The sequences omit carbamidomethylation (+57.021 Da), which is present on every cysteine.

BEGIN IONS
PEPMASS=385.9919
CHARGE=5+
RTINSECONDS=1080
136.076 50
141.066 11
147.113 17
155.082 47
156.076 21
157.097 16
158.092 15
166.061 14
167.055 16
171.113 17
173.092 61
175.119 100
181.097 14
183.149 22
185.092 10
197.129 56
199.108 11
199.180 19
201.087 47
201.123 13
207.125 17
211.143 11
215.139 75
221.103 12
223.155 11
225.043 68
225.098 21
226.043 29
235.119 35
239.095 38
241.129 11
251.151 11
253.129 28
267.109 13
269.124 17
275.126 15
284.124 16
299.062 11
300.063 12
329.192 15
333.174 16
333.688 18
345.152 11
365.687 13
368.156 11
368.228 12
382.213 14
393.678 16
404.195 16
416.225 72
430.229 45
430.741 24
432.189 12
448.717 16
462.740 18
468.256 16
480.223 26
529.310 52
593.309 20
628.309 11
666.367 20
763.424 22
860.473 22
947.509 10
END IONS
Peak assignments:
ion	m/z
y1+	175.119
y4+	480.223
y5+	593.309
y6++	365.687
y8++	462.740
b2+	201.087
y1-NH3+	158.092
y3-CH4SO+	329.192
y4-CH4SO+	416.225
y5-CH4SO+	529.310
y6-CH4SO+	666.367
y6-CH4SO++	333.688
y7-CH4SO+	763.424
y8-CH4SO+	860.473
y8-CH4SO++	430.741
y9-CH4SO+	947.509
a2+	173.092
Candidate: AELPTEHHSPPHLSAM(+15.99)R (90%)
Modified residues: oxidation on M16 | Calculated mass: 1924.9214 Da | Precursor mass error: +0.9 ppm | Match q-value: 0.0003 | Order not shown by the fragments: A1-E2, L3-S9, S14-M16

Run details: Enzyme: trypsin. Note that fragmentation was by HCD.